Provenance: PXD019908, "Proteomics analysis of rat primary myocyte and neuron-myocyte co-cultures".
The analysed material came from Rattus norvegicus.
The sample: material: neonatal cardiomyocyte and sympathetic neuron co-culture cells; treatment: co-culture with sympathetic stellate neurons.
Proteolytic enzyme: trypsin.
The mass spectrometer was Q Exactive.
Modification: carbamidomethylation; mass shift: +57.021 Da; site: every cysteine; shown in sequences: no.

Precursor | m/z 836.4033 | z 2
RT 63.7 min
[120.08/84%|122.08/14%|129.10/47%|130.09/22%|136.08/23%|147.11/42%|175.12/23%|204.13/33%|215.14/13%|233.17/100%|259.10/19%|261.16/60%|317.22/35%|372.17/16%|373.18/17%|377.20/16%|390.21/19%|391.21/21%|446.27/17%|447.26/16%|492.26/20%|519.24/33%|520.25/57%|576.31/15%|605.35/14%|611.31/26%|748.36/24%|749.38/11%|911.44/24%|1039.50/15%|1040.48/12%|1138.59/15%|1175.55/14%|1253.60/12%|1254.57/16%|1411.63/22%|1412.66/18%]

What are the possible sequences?
IFGTDVQYHAYTEK
P(correct): 99%
Lower-ranked matches: -

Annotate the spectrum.
147.11 is y1; 377.20 is y3; 611.31 is y5; 748.36 is y6; 911.44 is y7; 1039.50 is y8; 520.25 is y8^2; 1253.60 is y10; 1411.63 is y12; 261.16 is b2; 129.10 is y1-H2O; 130.09 is y1-NH3; 233.17 is a2; 120.08 is Imm-F; 136.08 is Imm-Y

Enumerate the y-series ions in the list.
y1, y3, y5, y6, y7, y8, y10 and y12.

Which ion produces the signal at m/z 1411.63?
That peak, m/z 1411.63, is y12: the last 12 residues (GTDVQYHAYTEK), charge 1+.

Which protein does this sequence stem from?
Methylsterol monooxygenase 1 (Msmo1, O35532), residues 271 to 284; it is shared, with other genes numbering 1.

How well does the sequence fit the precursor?
Referenced to the computed m/z of 836.4043, the error is -1.2 ppm.